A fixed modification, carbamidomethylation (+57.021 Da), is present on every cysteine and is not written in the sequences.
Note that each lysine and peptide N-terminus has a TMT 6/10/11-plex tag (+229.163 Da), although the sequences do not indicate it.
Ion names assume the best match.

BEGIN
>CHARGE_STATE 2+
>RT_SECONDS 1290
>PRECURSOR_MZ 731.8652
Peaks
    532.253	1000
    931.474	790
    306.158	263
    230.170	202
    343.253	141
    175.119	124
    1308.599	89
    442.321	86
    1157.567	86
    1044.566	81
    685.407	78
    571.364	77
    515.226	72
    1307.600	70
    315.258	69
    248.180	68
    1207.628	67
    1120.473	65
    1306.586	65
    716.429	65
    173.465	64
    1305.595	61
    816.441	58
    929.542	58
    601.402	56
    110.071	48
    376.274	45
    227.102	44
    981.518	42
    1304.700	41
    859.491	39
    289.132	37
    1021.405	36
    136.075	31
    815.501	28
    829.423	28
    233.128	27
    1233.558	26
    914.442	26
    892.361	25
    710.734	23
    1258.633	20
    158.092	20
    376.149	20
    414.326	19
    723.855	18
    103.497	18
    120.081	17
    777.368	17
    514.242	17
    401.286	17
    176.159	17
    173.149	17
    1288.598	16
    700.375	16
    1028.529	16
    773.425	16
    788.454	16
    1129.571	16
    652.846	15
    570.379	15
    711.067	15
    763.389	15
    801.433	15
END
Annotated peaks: 175.119 y1+ +R; 306.158 y2+ +M; 532.253 y4+ +PE; 892.361 y7+ +NMD; 1021.405 y8+ +E; 1120.473 y9+ +V; 343.253 b1+ +L; 442.321 b2+ +V; 571.364 b3+ +E; 685.407 b4+ +N; 816.441 b5+ +M; 931.474 b6+ +D; 1028.529 b7+ +P; 1157.567 b8+ +E; 1288.598 b9+ +M; 158.092 y1-NH3+; 289.132 y2-NH3+; 514.242 y4-H2O+; 515.226 y4-NH3+; 914.442 b6-NH3+; 315.258 a1+; 414.326 a2+; 788.454 a5+; 1129.571 a8+; 227.102 PE internal; 230.170 intact tag
Candidate: LVENMDPEMR [0.99]
Share of listed intensity explained: 71%
From protein: ER membrane protein complex subunit 7 beta-sandwich domain-containing protein (CTHT_0008590, G0S035)
Protein positions: 194-203
Species: Chaetomium thermophilum
Order taken from the database: none

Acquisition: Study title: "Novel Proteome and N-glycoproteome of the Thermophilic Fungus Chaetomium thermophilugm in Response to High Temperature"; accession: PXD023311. The sample was taken from Thermochaetoides thermophila. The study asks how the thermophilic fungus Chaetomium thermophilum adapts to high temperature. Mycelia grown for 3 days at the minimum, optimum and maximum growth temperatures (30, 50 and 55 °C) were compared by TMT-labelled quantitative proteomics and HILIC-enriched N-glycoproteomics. Sample details: strain: CGMCC 3.17990; material: mycelium; medium: CCM medium; time: 3 days growth; temperature: 30, 50 and 55 °C mixed in one TMT set; fraction: 5. Cleavage enzyme: trypsin. Run on Q Exactive Plus, fragmented with HCD.